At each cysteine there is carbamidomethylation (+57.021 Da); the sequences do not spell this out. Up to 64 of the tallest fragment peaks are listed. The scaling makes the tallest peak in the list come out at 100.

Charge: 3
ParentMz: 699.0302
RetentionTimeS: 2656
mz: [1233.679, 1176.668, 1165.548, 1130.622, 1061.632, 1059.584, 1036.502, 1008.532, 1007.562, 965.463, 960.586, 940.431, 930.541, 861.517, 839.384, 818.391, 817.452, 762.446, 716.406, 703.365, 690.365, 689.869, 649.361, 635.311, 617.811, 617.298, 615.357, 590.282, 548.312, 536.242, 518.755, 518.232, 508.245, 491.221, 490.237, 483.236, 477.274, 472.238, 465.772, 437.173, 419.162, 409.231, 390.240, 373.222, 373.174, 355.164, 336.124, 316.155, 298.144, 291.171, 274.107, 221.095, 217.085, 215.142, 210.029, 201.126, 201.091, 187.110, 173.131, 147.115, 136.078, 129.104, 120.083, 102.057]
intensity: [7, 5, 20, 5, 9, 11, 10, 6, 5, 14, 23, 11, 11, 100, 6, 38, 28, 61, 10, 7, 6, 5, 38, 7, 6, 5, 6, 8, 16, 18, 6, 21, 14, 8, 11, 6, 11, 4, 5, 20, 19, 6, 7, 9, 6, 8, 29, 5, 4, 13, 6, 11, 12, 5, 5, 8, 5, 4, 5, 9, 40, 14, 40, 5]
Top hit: RNMTSLDFAEITTNKPEK
Est. probability: 0.99
Formula: C89H147N25O31S
Error: +13.0 ppm
Cleavages seen: 11 of 17
Protein: Large ribosomal subunit protein uL2 (rplB, A0A1D2JV97)
Protein's organism: Brochothrix thermosphacta
Observed mass: 2094.069 Da
Residues whose order the peaks leave open: R1-S5, N14-K15, P16-E17
Assignments: 120.083 = F immonium, 818.391 = b7, 817.452 = y7, 1165.548 = b10, 129.104 = y1-H2O, 965.463 = b8, 930.541 = y8, 1059.584 = y9, 716.406 = y6, 1036.502 = b9, 147.115 = y1, 590.282 = b5, 703.365 = b6, 518.755 = b9++, 483.236 = b8++, 615.357 = y5, 409.231 = y7++, 465.772 = y8++, 102.057 = E immonium, 1130.622 = y10, 316.155 = internal-SLD, 187.110 = y3++, 298.144 = internal-SLD-H2O
Likely co-fragmented peptide: YGDTVVLTASVGSK, charge 2, m/z 698.88; its peaks: 221.095 = b2, 291.171 = y3, 336.124 = b3, 390.240 = y4, 437.173 = b4, 477.274 = y5, 536.242 = b5, 548.312 = y6, 635.311 = b6, 649.361 = y7, 762.446 = y8, 861.517 = y9, 960.586 = y10, 1061.632 = y11, 1176.668 = y12, 1233.679 = y13

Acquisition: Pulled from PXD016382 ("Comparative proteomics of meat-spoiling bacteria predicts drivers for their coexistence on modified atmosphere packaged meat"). Recorded for this sample: material: bacterial cells; medium: meat simulation medium; time: exponential growth phase. Cleaved with trypsin. The measurements used Q Exactive HF-X as the mass spectrometer and HCD for fragmentation.